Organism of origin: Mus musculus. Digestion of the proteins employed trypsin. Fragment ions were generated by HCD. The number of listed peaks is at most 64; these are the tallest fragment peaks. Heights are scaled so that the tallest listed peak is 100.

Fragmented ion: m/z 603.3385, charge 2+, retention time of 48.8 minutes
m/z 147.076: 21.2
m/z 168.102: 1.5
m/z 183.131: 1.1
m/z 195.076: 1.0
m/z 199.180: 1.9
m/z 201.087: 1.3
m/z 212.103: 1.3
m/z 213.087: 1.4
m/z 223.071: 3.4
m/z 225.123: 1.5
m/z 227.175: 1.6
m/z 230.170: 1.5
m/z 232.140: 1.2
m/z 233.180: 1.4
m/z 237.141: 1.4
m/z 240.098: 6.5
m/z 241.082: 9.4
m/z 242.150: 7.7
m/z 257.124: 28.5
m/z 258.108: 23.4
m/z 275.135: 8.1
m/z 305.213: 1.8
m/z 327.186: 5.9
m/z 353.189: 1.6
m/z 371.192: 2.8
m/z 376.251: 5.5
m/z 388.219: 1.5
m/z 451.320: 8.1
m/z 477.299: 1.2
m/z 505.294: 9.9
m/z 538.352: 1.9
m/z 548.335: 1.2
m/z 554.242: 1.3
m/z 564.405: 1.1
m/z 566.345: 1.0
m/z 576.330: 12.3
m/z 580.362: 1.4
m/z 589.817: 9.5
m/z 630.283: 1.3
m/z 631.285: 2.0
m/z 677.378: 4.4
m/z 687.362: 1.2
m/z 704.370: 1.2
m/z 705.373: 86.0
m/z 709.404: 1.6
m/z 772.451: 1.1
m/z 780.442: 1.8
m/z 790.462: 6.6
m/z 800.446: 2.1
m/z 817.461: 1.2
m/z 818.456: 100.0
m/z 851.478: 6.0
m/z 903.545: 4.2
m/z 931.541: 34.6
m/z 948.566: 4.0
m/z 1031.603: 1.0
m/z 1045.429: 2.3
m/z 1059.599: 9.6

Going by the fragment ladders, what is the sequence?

The precursor ion (m/z 603.3385, charge 2+) has a neutral mass of 1204.662 Da.

y ladder, read from the C-terminal end, beginning with water plus a proton (19.018):
y1 147.076: +128.058 = Q
y2 275.135: +128.059 = Q
y3 388.219: +113.084 = L/I
Step from the last y ion to MH+: 817.45 = residues not identified by this step

b ladder, starting at 1.007 for a proton, read from the N-terminus:
b1 376.251: +375.244 = A with the terminal +304.21
b2 505.294: +129.043 = E
b3 576.330: +71.036 = A
b4 705.373: +129.043 = E
b5 818.456: +113.083 = L/I
b6 931.541: +113.085 = L/I
b7 1059.599: +128.058 = Q
The whole peptide (MH+ - H2O) lies 128.06 above the last b ion, matching Q

The peptide [TMTpro]-AEAELLQQ is the match, with a theoretical mass of 1204.662 Da. The ladders do not distinguish L from I.

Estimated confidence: secure, 99%
Identified fragments: 147.08 y1, 199.18 int(LL-CO), 201.09 int(EA), 227.18 int(LL), 242.15 int(LQ), 257.12 y2-H2O, 258.11 y2-NH3, 275.14 y2, 305.21 cleaved tag, 371.19 y3-NH3, 376.25 b1, 388.22 y3, 477.30 a2, 505.29 b2, 548.34 a3, 576.33 b3, 677.38 a4, 687.36 b4-H2O, 705.37 b4, 790.46 a5, 800.45 b5-H2O, 818.46 b5, 903.55 a6, 931.54 b6, 1031.60 a7, 1059.60 b7